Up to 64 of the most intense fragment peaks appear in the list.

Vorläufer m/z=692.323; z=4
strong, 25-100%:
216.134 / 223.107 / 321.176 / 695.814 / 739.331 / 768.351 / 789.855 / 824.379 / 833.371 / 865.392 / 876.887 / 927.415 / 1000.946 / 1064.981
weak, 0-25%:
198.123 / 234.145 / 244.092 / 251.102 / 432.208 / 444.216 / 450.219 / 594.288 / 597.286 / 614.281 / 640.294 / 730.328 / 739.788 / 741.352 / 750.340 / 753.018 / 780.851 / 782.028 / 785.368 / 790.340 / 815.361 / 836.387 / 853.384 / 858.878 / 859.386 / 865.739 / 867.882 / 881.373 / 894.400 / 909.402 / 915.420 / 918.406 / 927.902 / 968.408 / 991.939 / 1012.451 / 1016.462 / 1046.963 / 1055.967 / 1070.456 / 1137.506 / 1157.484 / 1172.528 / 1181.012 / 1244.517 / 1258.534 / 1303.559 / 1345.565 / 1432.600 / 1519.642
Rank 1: SKQFTSSTSYNRGDSTFESKSYKM, possible
Peaks accounted for: {"198.123": "b2-18", "216.134": "b2", "432.208": "int ESKS", "768.351": "y13^2+", "815.361": "b15-17^2+", "865.392": "b16-18^2+", "991.939": "y17-18^2+", "1000.946": "y17^2+", "1012.451": "b18^2+", "1046.963": "b19-18^2+", "1055.967": "b19^2+"}

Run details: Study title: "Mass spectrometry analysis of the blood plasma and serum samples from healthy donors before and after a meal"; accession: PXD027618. Organism(s): Homo sapiens. No protease step here; the peptides were measured undigested. MS used: Q Exactive HF.